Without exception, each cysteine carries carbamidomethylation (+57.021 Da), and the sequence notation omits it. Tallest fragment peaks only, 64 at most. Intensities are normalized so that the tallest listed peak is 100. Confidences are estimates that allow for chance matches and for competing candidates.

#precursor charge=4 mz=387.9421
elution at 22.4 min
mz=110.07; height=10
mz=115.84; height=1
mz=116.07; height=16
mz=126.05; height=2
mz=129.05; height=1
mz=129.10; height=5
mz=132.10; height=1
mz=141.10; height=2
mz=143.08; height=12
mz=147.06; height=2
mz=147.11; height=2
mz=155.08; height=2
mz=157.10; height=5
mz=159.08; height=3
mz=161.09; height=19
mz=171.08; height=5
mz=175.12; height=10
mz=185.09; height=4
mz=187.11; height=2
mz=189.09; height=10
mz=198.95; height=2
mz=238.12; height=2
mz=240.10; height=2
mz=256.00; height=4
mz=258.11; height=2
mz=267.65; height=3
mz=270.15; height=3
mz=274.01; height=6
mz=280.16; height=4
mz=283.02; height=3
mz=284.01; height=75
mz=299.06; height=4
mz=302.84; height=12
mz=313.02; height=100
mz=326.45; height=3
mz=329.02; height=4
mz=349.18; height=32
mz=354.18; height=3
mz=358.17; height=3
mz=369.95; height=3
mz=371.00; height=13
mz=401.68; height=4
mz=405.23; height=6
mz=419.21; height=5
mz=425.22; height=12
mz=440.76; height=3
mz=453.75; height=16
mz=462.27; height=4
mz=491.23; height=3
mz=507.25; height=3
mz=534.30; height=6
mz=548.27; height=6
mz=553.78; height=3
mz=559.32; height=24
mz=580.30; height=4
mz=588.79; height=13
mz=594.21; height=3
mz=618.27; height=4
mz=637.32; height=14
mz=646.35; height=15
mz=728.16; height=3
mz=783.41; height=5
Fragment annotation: y1 +R (175.12), y3 +SS (349.18), y4 +I (462.27), y5 +P (559.32), y5++ (280.16), y6 +S (646.35), y7 +H (783.41), y11++ (588.79), y12++ +P (637.32), y12+++ (425.22), b2 +ST (189.09), b2-H2O (171.08), b3-H2O (258.11), a2 (161.09), internal PAGQ (354.18), internal PAGQH (491.23), imm H (110.07)
Assignment: STSPAGQHHSPISSR, probability 99%
Formula: C63H101N23O23
Theoretical neutral mass: 1547.7441 Da
From protein: Zinc finger CCCH domain-containing protein 13 (ZC3H13, Q5T200)
Observed mass: 1547.739 Da
Order taken from the database: S1-T2, A5-H8

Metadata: Sample from Homo sapiens. Proteins were subjected to digestion with trypsin. Fragmentation | HCD.